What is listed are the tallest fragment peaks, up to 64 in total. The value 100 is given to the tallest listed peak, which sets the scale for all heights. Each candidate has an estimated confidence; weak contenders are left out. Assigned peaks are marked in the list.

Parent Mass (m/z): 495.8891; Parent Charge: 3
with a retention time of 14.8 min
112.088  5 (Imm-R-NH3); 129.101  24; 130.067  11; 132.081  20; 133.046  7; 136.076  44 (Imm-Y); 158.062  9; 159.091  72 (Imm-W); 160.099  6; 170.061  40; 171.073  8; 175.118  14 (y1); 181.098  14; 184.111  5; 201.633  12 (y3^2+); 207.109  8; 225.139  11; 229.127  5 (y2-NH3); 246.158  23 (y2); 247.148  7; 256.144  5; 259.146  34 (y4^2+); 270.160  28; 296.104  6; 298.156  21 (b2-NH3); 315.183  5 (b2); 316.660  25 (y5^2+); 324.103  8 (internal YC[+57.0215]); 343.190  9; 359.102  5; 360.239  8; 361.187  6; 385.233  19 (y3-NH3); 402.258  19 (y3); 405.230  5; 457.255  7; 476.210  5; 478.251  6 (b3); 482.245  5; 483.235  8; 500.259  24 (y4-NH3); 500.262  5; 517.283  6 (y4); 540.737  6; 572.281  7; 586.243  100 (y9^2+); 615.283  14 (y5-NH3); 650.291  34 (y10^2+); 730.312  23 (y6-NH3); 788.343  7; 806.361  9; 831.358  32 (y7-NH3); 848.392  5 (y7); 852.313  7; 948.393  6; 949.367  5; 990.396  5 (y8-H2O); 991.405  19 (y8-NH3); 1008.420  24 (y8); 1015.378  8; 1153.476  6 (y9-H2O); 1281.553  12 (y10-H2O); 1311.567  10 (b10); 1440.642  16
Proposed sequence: WKYC[+57.0215]TDDDRAR (0.99)
PTMs: carbamidomethylation on C4; Monoisotopic mass: 1484.6467 Da; Matched intensity: 65%; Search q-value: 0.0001; Observed mass: 1484.645 Da; Order taken from the database: T5-D6

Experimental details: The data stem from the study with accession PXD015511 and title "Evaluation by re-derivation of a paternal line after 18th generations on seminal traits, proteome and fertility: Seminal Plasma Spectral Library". The biological material was derived from Oryctolagus cuniculus. The study asks whether 18 generations of selection for daily weight gain in a paternal rabbit line changed semen traits, the seminal plasma and sperm proteome, and fertility, by comparing two groups re-derived from vitrified embryos. These runs form a spectral library: a pool of seminal plasma from both groups, split into gel slices and run in data-dependent mode to support later SWATH quantification. Recorded for this sample: strain: paternal line R; material: seminal plasma; extract: 1D SDS-PAGE gel slices, in-gel trypsin digest. Proteolysis: trypsin. Data acquired on TripleTOF 5600.